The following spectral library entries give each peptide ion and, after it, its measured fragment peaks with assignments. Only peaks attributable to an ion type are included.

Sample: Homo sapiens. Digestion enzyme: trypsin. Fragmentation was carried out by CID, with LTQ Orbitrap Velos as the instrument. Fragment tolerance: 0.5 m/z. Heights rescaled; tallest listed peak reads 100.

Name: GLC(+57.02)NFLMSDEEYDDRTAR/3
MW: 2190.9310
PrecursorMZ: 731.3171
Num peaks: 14
575.28 12 b(5)-NH3 or b(10)-H2O²⁺
577.85 6 y(9)²⁺
592.26 6 b(5)
618.38 4 y(5)
635.48 8 y(10)²⁺
668.87 18 y(16)-H2O³⁺
674.74 79 y(16)³⁺
678.89 49 y(11)²⁺
688.34 9 b(6)-NH3
744.45 51 y(12)²⁺
801.03 100 y(13)²⁺
874.58 42 y(14)²⁺
931.59 67 y(15)²⁺
1011.61 59 y(16)²⁺
Estimated confidence: near certain, 99%